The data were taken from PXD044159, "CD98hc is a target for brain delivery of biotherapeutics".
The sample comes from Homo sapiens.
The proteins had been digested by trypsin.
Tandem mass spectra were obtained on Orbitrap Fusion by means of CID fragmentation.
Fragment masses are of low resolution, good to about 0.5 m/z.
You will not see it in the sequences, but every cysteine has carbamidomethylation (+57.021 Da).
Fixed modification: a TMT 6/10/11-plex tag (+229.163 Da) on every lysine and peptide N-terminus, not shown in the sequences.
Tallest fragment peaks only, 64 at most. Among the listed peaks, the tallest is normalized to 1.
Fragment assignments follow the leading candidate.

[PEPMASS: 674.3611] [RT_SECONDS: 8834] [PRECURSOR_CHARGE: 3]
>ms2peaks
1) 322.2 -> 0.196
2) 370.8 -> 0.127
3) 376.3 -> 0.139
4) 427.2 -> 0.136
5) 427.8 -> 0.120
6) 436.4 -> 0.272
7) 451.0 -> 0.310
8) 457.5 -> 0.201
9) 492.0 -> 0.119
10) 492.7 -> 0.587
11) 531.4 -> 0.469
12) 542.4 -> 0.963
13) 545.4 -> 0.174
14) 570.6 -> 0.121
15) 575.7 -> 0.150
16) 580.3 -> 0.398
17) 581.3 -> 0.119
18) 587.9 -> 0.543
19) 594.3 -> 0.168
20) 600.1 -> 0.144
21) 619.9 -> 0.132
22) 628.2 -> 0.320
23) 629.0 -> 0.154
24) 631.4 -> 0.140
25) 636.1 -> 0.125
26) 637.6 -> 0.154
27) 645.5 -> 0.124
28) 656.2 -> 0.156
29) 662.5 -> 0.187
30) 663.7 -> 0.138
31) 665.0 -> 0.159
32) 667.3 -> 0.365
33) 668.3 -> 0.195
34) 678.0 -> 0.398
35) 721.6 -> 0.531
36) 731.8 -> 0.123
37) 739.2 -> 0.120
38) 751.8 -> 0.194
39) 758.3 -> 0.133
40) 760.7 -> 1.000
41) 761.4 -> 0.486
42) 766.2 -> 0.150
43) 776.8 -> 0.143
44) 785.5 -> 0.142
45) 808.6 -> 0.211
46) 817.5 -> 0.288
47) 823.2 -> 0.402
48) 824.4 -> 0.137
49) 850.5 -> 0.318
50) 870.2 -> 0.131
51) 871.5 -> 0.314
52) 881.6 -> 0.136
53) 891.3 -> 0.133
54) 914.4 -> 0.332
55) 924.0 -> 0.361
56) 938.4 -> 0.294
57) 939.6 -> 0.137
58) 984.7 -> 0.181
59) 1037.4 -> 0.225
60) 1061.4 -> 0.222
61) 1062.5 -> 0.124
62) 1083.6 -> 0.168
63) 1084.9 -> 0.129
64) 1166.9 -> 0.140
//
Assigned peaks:
| m/z | ion |
|---|---|
| 322.2 | y2+ |
| 451.0 | y3+ |
| 580.3 | y4+ |
| 667.3 | y5+ |
| 766.2 | y6+ |
| 823.2 | y7+ |
| 938.4 | y8+ |
| 1037.4 | y9+ |
| 575.7 | y10++ |
| 758.3 | b6+ |
| 871.5 | b7+ |
| 984.7 | b8+ |
| 492.7 | b8++ |
| 1083.6 | b9+ |
| 542.4 | b9++ |
| 600.1 | b10++ |
| 628.2 | b11++ |
| 678.0 | b12++ |
| 721.6 | b13++ |
| 850.5 | b15++ |
| 924.0 | b16++ |
| 776.8 | b14-H2O++ |
| 581.3 | y4+ isotope |
| 668.3 | y5+ isotope |
| 824.4 | y7+ isotope |
| 939.6 | y8+ isotope |
Plausible peptides:
#1 AVAGETILVDGVSEEFR	99%
PTMs: only the fixed ones
Elemental formula: C86[13C]4H146N21[15N]O30
Explained intensity: 49%
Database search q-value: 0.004
Protein's organism: Homo sapiens
Neutral mass: 2020.061 Da
Cleavage: one end was not made by the enzyme
Stretches of unproven order: A1-T6